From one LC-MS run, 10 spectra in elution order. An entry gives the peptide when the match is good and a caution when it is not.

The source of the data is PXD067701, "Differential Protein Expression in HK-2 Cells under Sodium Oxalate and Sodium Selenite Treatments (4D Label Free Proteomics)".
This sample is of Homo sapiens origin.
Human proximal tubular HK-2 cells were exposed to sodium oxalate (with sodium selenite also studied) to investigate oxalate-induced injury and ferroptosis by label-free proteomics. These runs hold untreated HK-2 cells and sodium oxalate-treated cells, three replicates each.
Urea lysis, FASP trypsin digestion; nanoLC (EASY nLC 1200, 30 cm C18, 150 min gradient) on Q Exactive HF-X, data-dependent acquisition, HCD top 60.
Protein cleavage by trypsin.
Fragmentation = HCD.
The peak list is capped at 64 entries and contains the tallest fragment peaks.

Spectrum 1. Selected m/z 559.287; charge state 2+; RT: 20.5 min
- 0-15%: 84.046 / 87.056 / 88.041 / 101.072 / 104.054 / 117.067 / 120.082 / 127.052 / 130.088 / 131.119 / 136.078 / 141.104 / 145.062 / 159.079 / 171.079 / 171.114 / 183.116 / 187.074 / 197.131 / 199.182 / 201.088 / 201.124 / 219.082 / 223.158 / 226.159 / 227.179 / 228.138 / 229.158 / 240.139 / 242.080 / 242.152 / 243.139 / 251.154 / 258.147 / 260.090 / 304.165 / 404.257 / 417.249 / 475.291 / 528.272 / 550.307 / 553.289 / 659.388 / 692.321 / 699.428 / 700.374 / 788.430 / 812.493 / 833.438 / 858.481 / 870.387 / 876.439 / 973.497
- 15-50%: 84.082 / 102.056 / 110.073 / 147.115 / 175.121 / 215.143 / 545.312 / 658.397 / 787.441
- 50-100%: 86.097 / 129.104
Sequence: GSDAELQIER
Match confidence: 0.99
Not ruled out: none in contention
What each peak is: 86.097 is imm. L/I | 658.397 is y5 | 787.441 is y6 | 102.056 is imm. E | 175.121 is y1 | 545.312 is y4 | 242.080 is b3-H2O | 88.041 is imm. D | 84.046 is imm. E-H2O | 260.090 is b3 | 858.481 is y7 | 417.249 is y3 | 101.072 is imm. Q | 973.497 is y8 | 127.052 is b2-H2O | 304.165 is y2 | 145.062 is b2 | 117.067 is a2

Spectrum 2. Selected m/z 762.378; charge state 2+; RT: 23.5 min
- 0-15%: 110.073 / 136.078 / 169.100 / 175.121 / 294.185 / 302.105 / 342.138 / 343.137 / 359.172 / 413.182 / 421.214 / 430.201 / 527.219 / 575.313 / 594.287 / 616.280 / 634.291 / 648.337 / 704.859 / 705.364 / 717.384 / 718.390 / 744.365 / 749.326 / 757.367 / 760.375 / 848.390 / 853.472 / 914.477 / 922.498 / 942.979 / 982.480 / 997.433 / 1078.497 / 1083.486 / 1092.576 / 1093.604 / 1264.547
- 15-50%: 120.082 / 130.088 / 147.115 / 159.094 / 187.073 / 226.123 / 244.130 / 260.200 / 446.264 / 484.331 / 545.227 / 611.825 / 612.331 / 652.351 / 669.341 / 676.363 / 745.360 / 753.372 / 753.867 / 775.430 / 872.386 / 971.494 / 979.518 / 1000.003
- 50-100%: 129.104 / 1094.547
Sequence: DADKDGFVTEGELK
Match confidence: 0.99
Not ruled out: none in contention
What each peak is: 129.104 is y1-H2O | 1094.547 is y10 | 147.115 is y1 | 979.518 is y9 | 260.200 is y2 | 676.363 is y6 | 545.227 is b5 | 120.082 is imm. F | 244.130 is int(DK) | 446.264 is y4 | 775.430 is y7 | 753.867 is precursor-NH3++ | 612.331 is y11++ 13C | 611.825 is y11++ | 187.073 is b2 | 130.088 is y1-NH3 | 753.372 is precursor-H2O++ | 669.341 is y12++ | 1264.547 is b12 | 922.498 is y8 | 705.364 is y13++ 13C | 575.313 is y5 | 704.859 is y13++ | 527.219 is b5-H2O | 848.390 is b8 | 302.105 is b3 | 430.201 is b4 | 749.326 is b7

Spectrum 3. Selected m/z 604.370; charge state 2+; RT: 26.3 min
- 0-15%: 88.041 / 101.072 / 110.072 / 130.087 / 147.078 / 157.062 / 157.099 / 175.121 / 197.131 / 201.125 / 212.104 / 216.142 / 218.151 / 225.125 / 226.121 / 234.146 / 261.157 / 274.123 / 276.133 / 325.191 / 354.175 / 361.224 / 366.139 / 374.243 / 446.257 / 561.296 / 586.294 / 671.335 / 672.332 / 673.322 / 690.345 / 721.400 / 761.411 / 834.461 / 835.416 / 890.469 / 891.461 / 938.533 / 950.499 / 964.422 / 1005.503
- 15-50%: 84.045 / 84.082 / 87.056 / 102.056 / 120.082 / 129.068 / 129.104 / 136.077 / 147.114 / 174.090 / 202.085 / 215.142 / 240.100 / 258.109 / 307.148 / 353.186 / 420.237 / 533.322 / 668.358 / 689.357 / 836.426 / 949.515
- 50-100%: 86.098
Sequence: GVISNHLILNK
Match confidence: 0.75
Not ruled out: none in contention
What each peak is: 86.098 is imm. L/I | 129.104 is a2 | 147.114 is y1 | 84.082 is imm. K-NH3 | 87.056 is imm. N | 130.087 is y1-NH3 | 261.157 is y2 | 938.533 is y8 | 157.099 is b2 | 721.400 is b7 | 110.072 is imm. H | 374.243 is y3

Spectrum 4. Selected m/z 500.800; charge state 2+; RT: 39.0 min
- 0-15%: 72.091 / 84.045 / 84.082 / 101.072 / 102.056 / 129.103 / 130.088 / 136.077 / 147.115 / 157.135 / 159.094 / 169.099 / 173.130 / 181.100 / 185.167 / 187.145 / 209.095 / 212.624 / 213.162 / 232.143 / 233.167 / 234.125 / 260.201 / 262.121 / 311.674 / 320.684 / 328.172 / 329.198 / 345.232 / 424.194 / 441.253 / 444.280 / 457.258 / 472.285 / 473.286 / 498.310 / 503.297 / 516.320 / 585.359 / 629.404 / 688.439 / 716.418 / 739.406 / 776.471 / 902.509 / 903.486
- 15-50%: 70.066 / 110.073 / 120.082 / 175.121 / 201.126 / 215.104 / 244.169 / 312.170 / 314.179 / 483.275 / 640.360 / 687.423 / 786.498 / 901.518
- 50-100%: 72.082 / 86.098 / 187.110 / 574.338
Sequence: VDVLTQIGR
Match confidence: 0.99
Not ruled out: none in contention
What each peak is: 72.082 is imm. V | 86.098 is imm. L/I | 187.110 is a2 | 574.338 is y5 | 687.423 is y6 | 215.104 is b2 | 786.498 is y7 | 175.121 is y1 | 901.518 is y8 | 84.045 is imm. Q-NH3 | 473.286 is y4 | 345.232 is y3 | 185.167 is int(VL-CO) | 101.072 is imm. Q | 232.143 is y2 | 213.162 is int(VL)

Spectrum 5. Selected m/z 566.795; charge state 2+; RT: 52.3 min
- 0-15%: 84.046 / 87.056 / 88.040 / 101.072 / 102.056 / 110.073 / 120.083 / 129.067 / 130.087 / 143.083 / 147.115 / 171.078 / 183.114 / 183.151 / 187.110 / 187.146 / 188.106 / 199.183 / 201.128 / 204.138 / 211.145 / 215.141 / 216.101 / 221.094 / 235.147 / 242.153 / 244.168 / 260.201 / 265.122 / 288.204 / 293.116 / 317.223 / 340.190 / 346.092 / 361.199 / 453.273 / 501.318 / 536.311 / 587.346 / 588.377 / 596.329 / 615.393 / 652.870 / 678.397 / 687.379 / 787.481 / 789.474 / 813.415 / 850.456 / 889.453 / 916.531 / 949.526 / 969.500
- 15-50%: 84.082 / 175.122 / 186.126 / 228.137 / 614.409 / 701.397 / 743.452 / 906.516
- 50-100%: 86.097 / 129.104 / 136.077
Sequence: YGVNYFEIK
Match confidence: 0.85
Not ruled out: none in contention
What each peak is: 86.097 is imm. L/I | 129.104 is y1-H2O | 136.077 is imm. Y | 84.082 is imm. K-NH3 | 120.083 is imm. F | 147.115 is y1 | 221.094 is b2 | 84.046 is imm. E-H2O | 102.056 is imm. E | 813.415 is y6 | 87.056 is imm. N | 260.201 is y2 | 969.500 is y8 | 130.087 is y1-NH3 | 536.311 is y4

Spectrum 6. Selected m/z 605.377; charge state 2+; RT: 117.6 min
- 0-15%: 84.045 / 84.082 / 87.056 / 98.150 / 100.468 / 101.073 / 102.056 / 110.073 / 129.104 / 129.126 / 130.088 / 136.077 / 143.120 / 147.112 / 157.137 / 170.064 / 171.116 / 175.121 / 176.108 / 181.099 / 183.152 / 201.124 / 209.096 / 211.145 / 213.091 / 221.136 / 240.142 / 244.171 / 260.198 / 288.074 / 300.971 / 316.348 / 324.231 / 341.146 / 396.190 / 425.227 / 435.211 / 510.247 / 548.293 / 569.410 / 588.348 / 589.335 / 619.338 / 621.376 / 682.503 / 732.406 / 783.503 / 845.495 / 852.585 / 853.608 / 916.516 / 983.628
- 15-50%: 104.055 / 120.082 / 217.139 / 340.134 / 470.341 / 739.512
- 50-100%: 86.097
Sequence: EPMIGLVPILK
Match confidence: 0.99
Not ruled out: none in contention
What each peak is: 86.097 is imm. L/I | 739.512 is y7 | 340.134 is b3-H2O | 470.341 is y4 | 104.055 is imm. M | 147.112 is y1 | 510.247 is b5-H2O | 129.104 is y1-H2O | 102.056 is a1 | 130.088 is y1-NH3 | 852.585 is y8 | 84.082 is imm. K-NH3 | 209.096 is b2-H2O | 84.045 is imm. E-H2O | 569.410 is y5 | 211.145 is int(PI) | 260.198 is y2 | 983.628 is y9 | 682.503 is y6 | 324.231 is int(PIL) | 183.152 is int(PI-CO)

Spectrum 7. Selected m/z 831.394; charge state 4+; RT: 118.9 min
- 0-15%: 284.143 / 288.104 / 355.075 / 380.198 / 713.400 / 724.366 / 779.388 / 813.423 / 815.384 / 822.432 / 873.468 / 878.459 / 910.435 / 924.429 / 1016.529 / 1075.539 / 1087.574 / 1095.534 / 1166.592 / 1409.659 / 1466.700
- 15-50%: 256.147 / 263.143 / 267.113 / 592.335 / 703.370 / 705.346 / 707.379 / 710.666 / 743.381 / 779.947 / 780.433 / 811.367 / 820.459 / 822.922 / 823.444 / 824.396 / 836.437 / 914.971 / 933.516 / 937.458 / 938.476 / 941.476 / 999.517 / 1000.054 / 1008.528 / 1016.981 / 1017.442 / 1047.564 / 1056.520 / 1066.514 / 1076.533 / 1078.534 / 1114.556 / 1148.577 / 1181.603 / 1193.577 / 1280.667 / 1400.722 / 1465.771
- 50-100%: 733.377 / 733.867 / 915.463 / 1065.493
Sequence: VPWNFHEPWPGQYQFSEDHDVEYFLR
Match confidence: 0.90
Not ruled out: none in contention
What each peak is: 1065.493 is b17++ | 1193.577 is b9 | 811.367 is b13-NH3++ | 710.666 is y17+++ | 941.476 is y7 | 1078.534 is y8 | 1016.981 is y16++ | 924.429 is y14++ | 910.435 is b7 | 1409.659 is y11

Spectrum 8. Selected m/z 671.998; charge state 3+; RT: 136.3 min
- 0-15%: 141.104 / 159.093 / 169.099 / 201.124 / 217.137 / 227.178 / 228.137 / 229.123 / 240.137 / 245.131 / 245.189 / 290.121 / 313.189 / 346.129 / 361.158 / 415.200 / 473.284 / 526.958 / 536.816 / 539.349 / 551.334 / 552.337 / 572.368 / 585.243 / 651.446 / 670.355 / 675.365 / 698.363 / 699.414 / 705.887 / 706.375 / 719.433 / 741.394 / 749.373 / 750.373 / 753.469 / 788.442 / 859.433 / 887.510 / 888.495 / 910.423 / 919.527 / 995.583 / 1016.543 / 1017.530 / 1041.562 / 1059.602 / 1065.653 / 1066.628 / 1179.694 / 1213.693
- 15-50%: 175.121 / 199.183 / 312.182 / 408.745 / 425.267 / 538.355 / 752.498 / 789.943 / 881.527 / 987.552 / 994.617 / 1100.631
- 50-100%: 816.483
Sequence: C(+39.99)EYPAAC(+57.02)NALETLLIHR
Match confidence: 0.70
Not ruled out: none in contention
What each peak is: 881.527 is y7 | 789.943 is y14++ | 538.355 is y4 | 994.617 is y8 | 425.267 is y3 | 175.121 is y1 | 312.182 is y2 | 651.446 is y5 | 1065.653 is y9 | 1179.694 is y10 | 526.958 is y14+++ | 240.137 is int(PAA) | 705.887 is y12++

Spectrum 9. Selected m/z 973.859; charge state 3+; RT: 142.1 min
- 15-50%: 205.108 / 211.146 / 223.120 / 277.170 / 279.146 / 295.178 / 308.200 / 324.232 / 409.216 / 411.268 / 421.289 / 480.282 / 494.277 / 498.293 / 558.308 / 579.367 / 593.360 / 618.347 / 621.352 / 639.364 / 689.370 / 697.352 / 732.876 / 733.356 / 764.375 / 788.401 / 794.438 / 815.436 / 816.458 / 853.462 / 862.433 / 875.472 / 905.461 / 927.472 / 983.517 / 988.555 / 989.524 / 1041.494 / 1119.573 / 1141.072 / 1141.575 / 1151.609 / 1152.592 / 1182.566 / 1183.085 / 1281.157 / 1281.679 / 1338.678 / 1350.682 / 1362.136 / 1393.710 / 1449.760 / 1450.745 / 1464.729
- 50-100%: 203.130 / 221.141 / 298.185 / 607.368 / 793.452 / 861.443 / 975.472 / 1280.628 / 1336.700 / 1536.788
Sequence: VSEPLLWELFLQAGPVVNTHMPK(+43.01)DR
Match confidence: 0.40
Not ruled out: none in contention
What each peak is: 1336.700 is y11 | 558.308 is y4 | 1141.575 is y19++ 13C | 639.364 is b6 | 1393.710 is y12 | 1041.494 is y8 | 732.876 is y13++ | 697.352 is y12++ | 621.352 is b6-H2O | 983.517 is y17++ | 1141.072 is y19++ | 788.401 is y14-NH3++ | 1464.729 is y13

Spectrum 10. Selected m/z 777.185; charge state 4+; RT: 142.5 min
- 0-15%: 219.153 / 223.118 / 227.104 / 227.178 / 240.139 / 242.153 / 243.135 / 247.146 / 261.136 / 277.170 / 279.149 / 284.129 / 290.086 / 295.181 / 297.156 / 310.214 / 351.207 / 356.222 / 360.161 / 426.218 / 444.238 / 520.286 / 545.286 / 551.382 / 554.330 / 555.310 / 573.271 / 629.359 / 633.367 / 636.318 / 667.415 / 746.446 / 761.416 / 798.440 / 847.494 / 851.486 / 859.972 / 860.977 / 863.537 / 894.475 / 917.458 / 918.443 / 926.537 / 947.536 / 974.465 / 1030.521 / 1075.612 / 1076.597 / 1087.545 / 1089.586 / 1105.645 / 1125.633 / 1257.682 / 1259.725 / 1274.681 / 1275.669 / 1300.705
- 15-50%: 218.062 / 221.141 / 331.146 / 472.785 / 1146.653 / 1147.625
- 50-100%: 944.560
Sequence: GC(+57.02)ILEGPEPSQLKPLVIQAMPTLIELMK
Match confidence: 0.90
Not ruled out: none in contention
What each peak is: 944.560 is y8 | 218.062 is b2 | 331.146 is b3 | 1146.653 is y10 | 472.785 is y8++ | 1075.612 is y9 | 554.330 is int(PSQLK) | 573.271 is b5 | 444.238 is b4 | 847.494 is y7 | 1257.682 is y11-NH3 | 633.367 is y5 | 520.286 is y4 | 243.135 is int(LE) | 310.214 is int(PLV) | 926.537 is y8-H2O | 426.218 is b4-H2O | 242.153 is int(QL) | 746.446 is y6 | 227.104 is int(PE) | 1125.633 is y20++ | 1274.681 is y11 | 859.972 is b16++ | 356.222 is int(ILE) | 227.178 is int(IL)